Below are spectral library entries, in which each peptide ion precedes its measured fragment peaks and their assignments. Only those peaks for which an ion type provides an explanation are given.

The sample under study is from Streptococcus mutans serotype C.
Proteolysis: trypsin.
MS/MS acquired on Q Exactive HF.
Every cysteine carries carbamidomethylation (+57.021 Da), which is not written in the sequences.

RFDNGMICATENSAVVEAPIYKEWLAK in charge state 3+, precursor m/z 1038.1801
218.150; 24 (y2+)
229.119; 11 (VE internal)
517.309; 10 (y4+)
574.331; 27 (y9++)
721.306; 31 (b6+)
739.810; 12 (b13-H2O++)
740.310; 27 (b13-NH3++)
748.812; 24 (b13++)
834.391; 100 (b7+)
937.518; 20 (y7+)
994.421; 29 (b8+)
1065.458; 46 (b9+)
1147.651; 92 (y9+)
1166.500; 30 (b10+)
1218.692; 36 (y10+)
1295.528; 35 (b11+)
1347.720; 59 (y11+)
1446.801; 57 (y12+)
1545.850; 27 (y13+)
1567.657; 28 (b14+)
1666.704; 25 (b15+)
Posterior probability: 99%

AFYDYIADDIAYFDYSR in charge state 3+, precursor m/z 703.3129
175.119; 38 (y1+)
191.118; 34 (a2+)
219.113; 11 (b2+)
251.102; 18 (YS internal)
279.097; 16 (YD internal)
425.214; 71 (y3+)
426.163; 15 (FYD internal)
497.203; 18 (b4+)
540.239; 56 (y4+)
660.272; 13 (b5+)
687.308; 100 (y5+)
773.354; 16 (b6+)
850.367; 88 (y6+)
921.405; 94 (y7+)
Posterior probability: 99%

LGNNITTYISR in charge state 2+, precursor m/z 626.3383
87.056; 8 (Imm-N)
136.076; 3 (Imm-Y)
171.112; 7 (b2+)
175.118; 9 (y1+)
229.093; 9 (NN internal)
262.150; 9 (y2+)
285.157; 6 (b3+)
286.114; 5 (GNN internal)
371.204; 6 (a4+)
375.235; 7 (y3+)
382.174; 13 (b4-NH3+)
399.199; 11 (b4+)
484.288; 3 (a5+)
495.255; 2 (b5-NH3+)
512.282; 5 (b5+)
538.298; 10 (y4+)
639.348; 23 (y5+)
696.367; 5 (b7-H2O+)
722.377; 2 (y6-H2O+)
740.392; 100 (y6+)
853.477; 21 (y7+)
967.519; 15 (y8+)
1121.554; 2 (y10-NH3+)
1138.587; 12 (y10+)
Posterior probability: 99%

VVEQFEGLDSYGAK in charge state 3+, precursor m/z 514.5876
120.081; 97 (Imm-F)
129.066; 13 (GA internal)
129.102; 100 (y1-H2O+)
130.086; 13 (y1-NH3+)
136.076; 20 (Imm-Y)
143.118; 24 (GL-CO internal)
147.113; 24 (y1+)
171.113; 19 (GL internal)
171.149; 41 (a2+)
199.144; 32 (b2+)
218.150; 14 (y2+)
229.118; 16 (VE internal)
240.097; 27 (EQ-H2O internal)
258.107; 20 (EQ internal)
275.171; 39 (y3+)
277.117; 12 (FE internal)
328.186; 11 (b3+)
357.176; 14 (VEQ internal)
438.234; 27 (y4+)
456.245; 19 (b4+)
525.266; 44 (y5+)
603.313; 12 (b5+)
640.292; 94 (y6+)
753.377; 12 (y7+)
810.398; 57 (y8+)
939.448; 11 (y9+)
Posterior probability: 99%